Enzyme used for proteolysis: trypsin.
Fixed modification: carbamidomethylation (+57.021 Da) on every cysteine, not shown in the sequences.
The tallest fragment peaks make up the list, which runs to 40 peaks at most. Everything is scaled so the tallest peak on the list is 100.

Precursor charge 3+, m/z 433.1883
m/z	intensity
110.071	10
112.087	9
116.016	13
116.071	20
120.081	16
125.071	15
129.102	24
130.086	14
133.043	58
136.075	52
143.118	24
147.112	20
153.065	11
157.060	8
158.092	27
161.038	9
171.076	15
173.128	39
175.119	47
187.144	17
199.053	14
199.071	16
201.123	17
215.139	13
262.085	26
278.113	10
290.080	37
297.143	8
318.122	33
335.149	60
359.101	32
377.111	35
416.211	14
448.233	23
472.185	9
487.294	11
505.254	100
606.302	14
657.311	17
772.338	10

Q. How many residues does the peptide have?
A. A total of 11 residues.

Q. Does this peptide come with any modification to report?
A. Modifications to report: none.

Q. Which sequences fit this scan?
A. CESLDSTGLCR
Est. probability: 0.99
Other contenders: nothing close

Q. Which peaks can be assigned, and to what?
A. 112.087 (imm R-NH3); 133.043 (a1); 158.092 (y1-NH3); 173.128 (internal SL-CO); 175.119 (y1); 201.123 (internal SL); 262.085 (a2); 290.080 (b2); 318.122 (y2-NH3); 335.149 (y2); 359.101 (b3-H2O); 377.111 (b3); 448.233 (y3); 472.185 (b4-H2O); 505.254 (y4); 606.302 (y5)

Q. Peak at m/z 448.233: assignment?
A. m/z 448.233 = y3; the last 3 residues (LCR), charge 1+.

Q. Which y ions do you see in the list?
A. y1, y2, y3, y4 and y5.

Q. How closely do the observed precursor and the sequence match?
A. The mass error is -0.6 ppm, as the calculated m/z is 433.1886.